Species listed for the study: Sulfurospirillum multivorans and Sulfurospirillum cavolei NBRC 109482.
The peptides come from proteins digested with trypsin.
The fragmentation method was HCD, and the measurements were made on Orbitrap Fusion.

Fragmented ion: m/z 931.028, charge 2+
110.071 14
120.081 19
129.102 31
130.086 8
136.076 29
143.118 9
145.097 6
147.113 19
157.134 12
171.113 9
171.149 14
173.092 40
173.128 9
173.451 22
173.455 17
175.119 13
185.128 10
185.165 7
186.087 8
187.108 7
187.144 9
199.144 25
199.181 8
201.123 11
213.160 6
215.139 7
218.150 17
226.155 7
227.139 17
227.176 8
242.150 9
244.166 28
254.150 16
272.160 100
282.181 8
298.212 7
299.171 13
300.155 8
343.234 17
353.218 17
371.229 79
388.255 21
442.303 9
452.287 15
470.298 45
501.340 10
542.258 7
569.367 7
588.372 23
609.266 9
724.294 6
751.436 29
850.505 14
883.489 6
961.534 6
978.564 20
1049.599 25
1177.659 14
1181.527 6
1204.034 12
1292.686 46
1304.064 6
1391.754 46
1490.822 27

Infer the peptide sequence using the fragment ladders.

Precursor at m/z 931.028 and 2+, hence neutral mass 1860.041 Da.

y series, C-terminal end first, starting from the mass of water plus a proton (19.018):
y1 147.113: +128.095 = K
y2 218.150: +71.037 = A
y4 388.255: +170.105 = a mass that would fit A + V, or G + L/I
y5 501.340: +113.085 = L/I
y6 588.372: +87.032 = S
y7 751.436: +163.064 = Y
y8 850.505: +99.069 = V
y9 978.564: +128.059 = Q
y10 1049.599: +71.035 = A
y11 1177.659: +128.060 = Q
y12 1292.686: +115.027 = D
y13 1391.754: +99.068 = V
y14 1490.822: +99.068 = V
Beyond the last y ion, up to the whole peptide (MH+): 370.23 = a gap of unknown composition

In the b series, reading runs from the N-terminus and begins at a proton (1.007):
b2 173.092: +172.085 = a mass that would fit A + T
b3 272.160: +99.068 = V
b4 371.229: +99.069 = V
b5 470.298: +99.069 = V
b6 569.367: +99.069 = V
b ion 883.489: +314.122 = a mass that would fit Q + W

So far the sequence reads [172.085 Da]VVVVDQAQVYSL[170.105 Da]AK, with masses in place of the unread parts. L stands for leucine or isoleucine, which have the same mass.

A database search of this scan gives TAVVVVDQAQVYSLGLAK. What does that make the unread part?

Gap 172.085 -> TA (172.085)
Gap 170.105 -> GL (170.106)
The peptide's calculated mass is 1860.036 Da.

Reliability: firm, 99%
Peak labels:
y1-H2O: 129.102
y1-NH3: 130.086
imm. Y: 136.076
int AV-CO: 143.118
a2: 145.097
y1: 147.113
int LA-CO: 157.134
int AV: 171.113
int VV-CO: 171.149
b2: 173.092
int LA: 185.128
int VV: 199.144
y2-NH3: 201.123
y2: 218.150
int GLA: 242.150
a3: 244.166
b3-H2O: 254.150
b3: 272.160
int VVV: 298.212
int AQV: 299.171
a4: 343.234
b4-H2O: 353.218
b4: 371.229
y4: 388.255
a5: 442.303
b5-H2O: 452.287
b5: 470.298
y5: 501.340
b6: 569.367
y6: 588.372
y7: 751.436
y8: 850.505
b9: 883.489
y9-NH3: 961.534
y9: 978.564
y10: 1049.599
y11: 1177.659
y12: 1292.686
y13: 1391.754
y14: 1490.822